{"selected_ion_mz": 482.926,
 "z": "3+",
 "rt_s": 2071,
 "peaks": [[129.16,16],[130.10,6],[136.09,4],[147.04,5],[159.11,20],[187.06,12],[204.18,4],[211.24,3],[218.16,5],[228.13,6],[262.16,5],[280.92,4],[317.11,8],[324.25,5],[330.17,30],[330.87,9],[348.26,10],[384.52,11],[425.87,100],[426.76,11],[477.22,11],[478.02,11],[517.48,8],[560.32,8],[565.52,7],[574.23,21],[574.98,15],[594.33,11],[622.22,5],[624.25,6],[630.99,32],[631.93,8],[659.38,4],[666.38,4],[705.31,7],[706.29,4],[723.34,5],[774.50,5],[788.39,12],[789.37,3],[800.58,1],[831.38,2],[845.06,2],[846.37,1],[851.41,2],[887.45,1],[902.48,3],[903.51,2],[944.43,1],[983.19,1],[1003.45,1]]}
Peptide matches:
* N(deam)AINMKDVKDLGK - confident, 99%
Modified residues: deamidation on N1 | Formula: C61H107N17O21S | Calculated mass: 1445.7548 Da | Explained intensity: 45% | Cleavages seen: 11 of 12 | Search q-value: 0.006 | Taxon: Mus musculus | Precursor neutral mass: 1445.756 Da | Residues the ladder does not order: K9-D10
Marked peaks:
y11 2+: 630.99
y6 2+: 330.17
y10 2+: 574.23
a2 or y3 2+: 159.11
y1-H2O: 129.16
b2: 187.06
b7: 788.39
prec-H2O 3+: 477.22
y3: 317.11
y9 2+: 517.48
y5: 560.32
y7: 774.50
y1: 147.04
y12 2+: 666.38
y6: 659.38
y5 2+: 280.92
y2: 204.18
b7 M+1: 789.37
y8: 902.48
y8 M+1: 903.51
b8: 887.45

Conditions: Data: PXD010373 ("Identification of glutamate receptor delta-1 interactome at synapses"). Organism of origin: Mus musculus. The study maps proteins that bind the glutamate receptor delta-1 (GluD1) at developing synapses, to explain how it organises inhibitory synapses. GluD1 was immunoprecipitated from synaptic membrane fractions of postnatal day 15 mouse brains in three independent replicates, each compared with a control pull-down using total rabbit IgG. Sample details: strain: Swiss; material: brain synaptic membrane fraction; time: postnatal day 15; extract: immunoprecipitation, on-bead tryptic digest. Peptides were generated by digestion with trypsin. MS/MS on Orbitrap Fusion Lumos, fragmentation by HCD. MS2 resolution: low (0.5 m/z tolerance).